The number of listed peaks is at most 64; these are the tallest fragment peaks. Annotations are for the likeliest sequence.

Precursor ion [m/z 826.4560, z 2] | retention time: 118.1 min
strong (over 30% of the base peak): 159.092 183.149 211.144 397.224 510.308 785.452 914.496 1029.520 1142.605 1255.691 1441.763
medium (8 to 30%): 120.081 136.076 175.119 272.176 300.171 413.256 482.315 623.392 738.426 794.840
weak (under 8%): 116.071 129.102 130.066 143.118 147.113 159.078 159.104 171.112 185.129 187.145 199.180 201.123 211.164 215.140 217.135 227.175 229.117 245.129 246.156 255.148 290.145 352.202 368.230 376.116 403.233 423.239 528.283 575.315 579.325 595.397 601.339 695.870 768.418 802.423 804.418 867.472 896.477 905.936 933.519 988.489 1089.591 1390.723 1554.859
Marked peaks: y1 = 175.119 | y2 = 290.145 | y3 = 403.233 | y5 = 575.315 | y7 = 785.452 | y8 = 914.496 | y9 = 1029.520 | y10 = 1142.605 | y11 = 1255.691 | y12 = 1441.763 | y13 = 1554.859 | b2 = 211.144 | b3 = 397.224 | b4 = 510.308 | b5 = 623.392 | b6 = 738.426 | y7-NH3 = 768.418 | y8-H2O = 896.477 | a2 = 183.149 | a4 = 482.315 | a5 = 595.397 | int(AL) = 185.129 | int(LT-CO) = 187.145 | int(LL-CO) = 199.180 | int(LD-CO) = 201.123 | int(LT) = 215.140 | int(LL) = 227.175 | int(LD) = 229.117 | int(LW-CO) = 272.176 | int(LW) = 300.171 | int(LWL) = 413.256 | int(WLLD) = 528.283 | Imm-W = 159.092
ID: PLWLLDEPLTALDR, probability 0.99
Chemical formula: C77H122N18O22; Share of listed intensity explained: 89%; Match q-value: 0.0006

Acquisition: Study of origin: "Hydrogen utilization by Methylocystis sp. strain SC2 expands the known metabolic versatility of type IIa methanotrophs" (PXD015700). Organism of origin: Methylocystis hydrogenophila. Sample conditions: strain: SC2; material: cells. The digestion used trypsin. Acquired on Q Exactive.